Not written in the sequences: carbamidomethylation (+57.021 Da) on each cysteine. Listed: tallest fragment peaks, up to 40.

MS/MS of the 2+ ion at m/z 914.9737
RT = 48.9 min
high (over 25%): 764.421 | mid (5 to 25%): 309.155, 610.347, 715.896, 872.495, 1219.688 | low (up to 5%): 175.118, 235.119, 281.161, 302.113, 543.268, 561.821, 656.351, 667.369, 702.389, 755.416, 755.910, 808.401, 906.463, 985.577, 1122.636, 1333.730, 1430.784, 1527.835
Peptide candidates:
  WDPPNPHIGINVNSIR: 0.99
Formula: C82H125N25O23 | Theoretical neutral mass: 1827.9380 Da | Bond coverage: 9 of 15 | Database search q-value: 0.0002 | Taxon: Glycine max | Precursor neutral mass: 1827.933 Da | Residues the ladder does not order: W1-D2, G9-I10, N11-I15
Ion assignments: y1 175.118, internal PH 235.119, b2 302.113, internal PPN 309.155, internal PPNPH 543.268, y10^2 561.821, y11^2 610.347, internal PPNPHI 656.351, y12^2 667.369, y6 702.389, y13^2 715.896, y14-18^2 755.416, y14-17^2 755.910, y14^2 764.421, y8 872.495, precursor-17^2 906.463, y9 985.577, y10 1122.636, y11 1219.688, y12 1333.730, y13 1430.784, y14 1527.835

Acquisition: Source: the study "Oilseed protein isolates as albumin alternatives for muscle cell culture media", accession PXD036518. Experimental condition: organism: Glycine max; material: soybean protein isolate; extract: alkaline extraction, acid precipitation, soluble at pH 7.2, ultrafiltration 3 kDa. Protease for the digest: trypsin. Fragment spectra were generated by HCD and measured on Orbitrap Exploris 480.